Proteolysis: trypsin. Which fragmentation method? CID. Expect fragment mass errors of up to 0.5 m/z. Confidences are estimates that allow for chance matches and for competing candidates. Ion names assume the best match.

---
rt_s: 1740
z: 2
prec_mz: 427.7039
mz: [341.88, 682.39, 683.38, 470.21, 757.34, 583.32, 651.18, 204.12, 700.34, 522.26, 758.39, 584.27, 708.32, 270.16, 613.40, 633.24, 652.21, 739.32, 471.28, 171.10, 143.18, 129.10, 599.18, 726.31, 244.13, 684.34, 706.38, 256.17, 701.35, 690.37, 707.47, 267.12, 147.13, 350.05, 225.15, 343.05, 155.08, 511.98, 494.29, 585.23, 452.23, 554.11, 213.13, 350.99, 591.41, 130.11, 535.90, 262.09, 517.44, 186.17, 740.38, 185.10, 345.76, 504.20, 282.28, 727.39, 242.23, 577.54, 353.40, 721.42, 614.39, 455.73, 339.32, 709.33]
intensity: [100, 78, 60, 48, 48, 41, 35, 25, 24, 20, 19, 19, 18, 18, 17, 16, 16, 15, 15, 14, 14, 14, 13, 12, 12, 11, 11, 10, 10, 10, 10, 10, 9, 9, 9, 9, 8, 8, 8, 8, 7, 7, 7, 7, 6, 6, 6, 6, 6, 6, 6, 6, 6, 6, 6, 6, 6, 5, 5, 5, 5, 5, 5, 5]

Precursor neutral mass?
First m/z − 1.00728, then × 2: 853.393 Da.

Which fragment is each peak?
ion	m/z
y1	147.13
y2	204.12
y4	470.21
y5	599.18
y6	700.34
y7	757.34
b2	155.08
b3	256.17
b5	522.26
b6	651.18
b7	708.32
y1-H2O	129.10
y2-H2O	186.17
y4-H2O	452.23
y7-H2O	739.32
b5-H2O	504.20
b6-H2O	633.24
b7-H2O	690.37
a5	494.29
y4+i	471.28
b6+i	652.21
y6+i	701.35
b7+i	709.33
y7+i	758.39

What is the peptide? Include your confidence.
PGTEHEGK
Est. probability: 0.99